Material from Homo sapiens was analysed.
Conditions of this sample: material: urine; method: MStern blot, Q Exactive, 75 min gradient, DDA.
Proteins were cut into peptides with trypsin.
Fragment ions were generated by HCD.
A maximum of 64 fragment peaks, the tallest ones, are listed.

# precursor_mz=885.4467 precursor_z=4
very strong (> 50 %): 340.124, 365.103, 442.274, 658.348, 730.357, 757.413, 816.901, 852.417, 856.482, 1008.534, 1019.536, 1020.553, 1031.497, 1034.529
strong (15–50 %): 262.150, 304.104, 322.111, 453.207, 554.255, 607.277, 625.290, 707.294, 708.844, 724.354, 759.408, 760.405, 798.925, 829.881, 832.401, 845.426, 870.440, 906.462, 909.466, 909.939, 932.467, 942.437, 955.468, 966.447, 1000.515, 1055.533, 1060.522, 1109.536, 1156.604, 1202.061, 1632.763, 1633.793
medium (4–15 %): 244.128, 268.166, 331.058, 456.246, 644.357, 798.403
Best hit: DSHLTAVGKLLDNLNQDAPDTYHYVVSEPLGR picked at isotope +1
Certainty: 85%
Backbone bonds with an ion: 16 of 31; Residues whose order the peaks leave open: D1-H3, G8-K9, D12-Q16, P19-Y22, S27-E28, P29-R32
Marked peaks: {"442.274": "y4+", "658.348": "y6+ +SE", "757.413": "y7+ +V", "856.482": "y8+ +V", "1019.536": "y9+ +Y", "1156.604": "y10+ +H", "1632.763": "y14+", "816.901": "y14++", "852.417": "y15++ +A", "909.939": "y16++ +D", "1202.061": "y21++", "340.124": "b3+ +DSH", "453.207": "b4+ +L", "554.255": "b5+ +T", "625.290": "b6+ +A", "724.354": "b7+ +V", "909.466": "b9+ +GK", "322.111": "b3-H2O+", "607.277": "b6-H2O+", "268.166": "int. PLG", "456.246": "int. LLDN"}